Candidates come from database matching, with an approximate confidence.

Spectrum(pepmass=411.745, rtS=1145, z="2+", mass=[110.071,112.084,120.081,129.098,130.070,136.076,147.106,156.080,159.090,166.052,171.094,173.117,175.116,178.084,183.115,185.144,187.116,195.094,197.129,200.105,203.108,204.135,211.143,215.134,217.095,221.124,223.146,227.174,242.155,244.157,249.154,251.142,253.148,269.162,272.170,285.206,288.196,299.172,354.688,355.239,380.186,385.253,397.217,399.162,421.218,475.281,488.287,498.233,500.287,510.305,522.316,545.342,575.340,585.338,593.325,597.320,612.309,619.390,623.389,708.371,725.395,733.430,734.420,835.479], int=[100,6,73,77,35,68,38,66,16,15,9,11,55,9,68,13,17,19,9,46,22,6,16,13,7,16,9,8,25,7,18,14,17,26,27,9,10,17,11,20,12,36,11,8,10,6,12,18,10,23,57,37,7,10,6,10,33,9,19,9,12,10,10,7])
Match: AQILQIH
Conf.: very strong
Modifications: none | Calculated mass: 821.4759 Da | Matched intensity: 22% | Bonds covered: 5 of 6 | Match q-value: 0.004 | Observed mass: 821.475 Da | Specificity: one end was not made by the enzyme
Fragment ions:
m/z 110.071: imm(H)
m/z 156.080: y1
m/z 200.105: b2
m/z 269.162: y2
m/z 510.305: y4
m/z 623.389: y5
m/z 380.186: y3-NH3
m/z 397.217: y3
m/z 734.420: y6-NH3

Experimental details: The proteins were cleaved with trypsin.